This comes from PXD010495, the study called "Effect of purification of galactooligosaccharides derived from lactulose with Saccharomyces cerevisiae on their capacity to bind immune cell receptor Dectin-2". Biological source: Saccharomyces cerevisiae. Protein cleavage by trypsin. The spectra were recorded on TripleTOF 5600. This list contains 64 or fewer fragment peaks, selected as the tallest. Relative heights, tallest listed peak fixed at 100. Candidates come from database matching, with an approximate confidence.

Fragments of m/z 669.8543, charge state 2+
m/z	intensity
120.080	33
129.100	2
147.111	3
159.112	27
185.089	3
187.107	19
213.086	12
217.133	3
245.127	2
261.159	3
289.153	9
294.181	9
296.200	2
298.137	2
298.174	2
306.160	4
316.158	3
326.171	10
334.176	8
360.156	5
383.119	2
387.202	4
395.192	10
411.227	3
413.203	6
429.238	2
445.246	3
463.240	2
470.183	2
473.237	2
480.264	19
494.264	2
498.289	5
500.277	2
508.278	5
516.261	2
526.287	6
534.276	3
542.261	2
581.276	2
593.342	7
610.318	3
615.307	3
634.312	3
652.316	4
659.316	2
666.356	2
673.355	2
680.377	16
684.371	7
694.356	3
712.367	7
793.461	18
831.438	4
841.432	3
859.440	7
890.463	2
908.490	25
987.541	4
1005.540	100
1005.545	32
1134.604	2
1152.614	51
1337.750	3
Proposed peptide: SVFPDLSLWFK - secure, 99%
Modifications: none | Formula: C67H95N13O16 | Calculated mass: 1337.7020 Da | Mass error: -5.9 ppm | Intensity explained: 75% | Bonds covered: 9 of 10 | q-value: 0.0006 | Organism: Saccharomyces cerevisiae
Fragment ions:
120.08	imm(F)
129.10	y1-H2O
147.11	y1
159.11	a2
187.11	b2
213.09	PD internal
217.13	FP-CO internal
245.13	FP internal
294.18	y2
326.17	PDL internal
334.18	b3
360.16	FPD internal
387.20	SLW internal
413.20	PDLS internal
463.24	y3-NH3
473.24	FPDL internal
480.26	y3
494.26	y8-H2O++
526.29	PDLSL internal
593.34	y4
680.38	y5
712.37	PDLSLW internal
793.46	y6
841.43	b8-H2O
859.44	b8
890.46	y7-H2O
908.49	y7
987.54	y8-H2O
1005.54	y8
1134.60	y9-H2O
1152.61	y9